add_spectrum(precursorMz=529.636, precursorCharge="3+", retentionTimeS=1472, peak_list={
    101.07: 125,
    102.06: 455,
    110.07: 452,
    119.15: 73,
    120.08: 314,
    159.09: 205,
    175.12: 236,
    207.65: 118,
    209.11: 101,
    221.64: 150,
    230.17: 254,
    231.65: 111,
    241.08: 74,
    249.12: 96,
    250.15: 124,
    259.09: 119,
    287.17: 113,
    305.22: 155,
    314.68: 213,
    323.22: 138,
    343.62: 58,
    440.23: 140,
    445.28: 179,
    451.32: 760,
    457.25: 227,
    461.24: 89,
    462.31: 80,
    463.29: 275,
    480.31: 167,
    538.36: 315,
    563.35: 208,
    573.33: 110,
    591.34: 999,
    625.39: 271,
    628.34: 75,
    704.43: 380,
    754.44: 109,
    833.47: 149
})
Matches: {"[TMTpro]-GTQLEESSK[TMTpro]": "99%"}
Chemical formula: C55[13C]14H117N13[15N]4O24
Bond coverage: 7 of 8
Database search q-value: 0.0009
Organism: Mus musculus
Observed mass: 1585.886 Da
Order not fixed by the main ion series: G1-T2
Assignments: 101.07 imm. Q; 102.06 imm. E; 305.22 cleaved tag; 445.28 b2-H2O+; 451.32 y1+; 463.29 b2+; 538.36 y2+; 563.35 a3+; 573.33 b3-H2O+; 591.34 b3+; 625.39 y3+; 704.43 b4+; 754.44 y4+; 833.47 b5+

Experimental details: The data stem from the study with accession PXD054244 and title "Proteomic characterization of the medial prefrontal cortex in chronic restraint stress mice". Organism of origin: Mus musculus. Conditions of this sample: material: medial prefrontal cortex. Enzyme: trypsin. Spectra from Orbitrap Fusion Lumos.